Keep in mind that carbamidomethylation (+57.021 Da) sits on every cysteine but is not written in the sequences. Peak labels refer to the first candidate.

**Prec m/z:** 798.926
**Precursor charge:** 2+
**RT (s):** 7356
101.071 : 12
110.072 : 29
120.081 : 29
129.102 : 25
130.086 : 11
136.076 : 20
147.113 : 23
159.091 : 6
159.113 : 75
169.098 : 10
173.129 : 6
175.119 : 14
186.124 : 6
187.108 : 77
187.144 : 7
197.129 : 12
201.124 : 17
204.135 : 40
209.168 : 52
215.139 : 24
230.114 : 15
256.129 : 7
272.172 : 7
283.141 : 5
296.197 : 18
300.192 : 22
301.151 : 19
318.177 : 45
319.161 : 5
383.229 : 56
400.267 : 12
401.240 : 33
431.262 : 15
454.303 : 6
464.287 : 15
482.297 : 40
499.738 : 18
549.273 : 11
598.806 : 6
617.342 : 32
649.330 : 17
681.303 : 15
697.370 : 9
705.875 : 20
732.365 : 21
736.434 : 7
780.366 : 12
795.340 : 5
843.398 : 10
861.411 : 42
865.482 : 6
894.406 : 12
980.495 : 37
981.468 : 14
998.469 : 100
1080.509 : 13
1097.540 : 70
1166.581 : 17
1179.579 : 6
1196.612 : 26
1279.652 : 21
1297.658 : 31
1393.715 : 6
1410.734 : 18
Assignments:
m/z 998.47: y_8
m/z 187.11: b_2
m/z 159.11: a_2
m/z 1097.54: y_9
m/z 383.23: b_4-H2O
m/z 318.18: y_3
m/z 861.41: y_7
m/z 204.14: y_2
m/z 482.30: b_5-H2O
m/z 980.50: b_9
m/z 401.24: b_4
m/z 617.34: y_5
m/z 1297.66: y_11
m/z 110.07: immonium H
m/z 1196.61: y_10
m/z 129.10: y_1-H2O
m/z 215.14: internal-LT
m/z 147.11: y_1
m/z 300.19: b_3
m/z 732.37: y_6
m/z 705.88: y_12 2+
m/z 301.15: y_3-NH3
m/z 499.74: y_8 2+
m/z 1410.73: y_12
m/z 649.33: y_11 2+
m/z 201.12: internal-TV
m/z 1166.58: b_10
m/z 431.26: y_4
m/z 1080.51: y_9-NH3
m/z 197.13: internal-LT-H2O
m/z 549.27: y_9 2+
m/z 130.09: y_1-NH3
m/z 169.10: b_2-H2O
m/z 843.40: y_7-H2O
m/z 736.43: b_7
m/z 187.14: internal-LT-CO
m/z 186.12: y_2-H2O
m/z 1179.58: y_10-NH3
m/z 159.09: immonium W
m/z 173.13: internal-TV-CO
m/z 865.48: b_8
m/z 1393.72: b_12
m/z 598.81: y_10 2+
Putative peptide: SVLTVVHQ(+0.98)DWLNGK
Estimated probability: 0.99
Elemental formula: C72H113N19O22
Share of listed intensity explained: 79%
Backbone bonds with an ion: 12 of 13

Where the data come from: The origin of the sample is Homo sapiens. The sample: material: stimulated saliva; extract: LysC and trypsin digest; method: nano-LC C18 reversed phase, Q Exactive HF, top12 DDA HCD. Spectra were acquired by HCD fragmentation.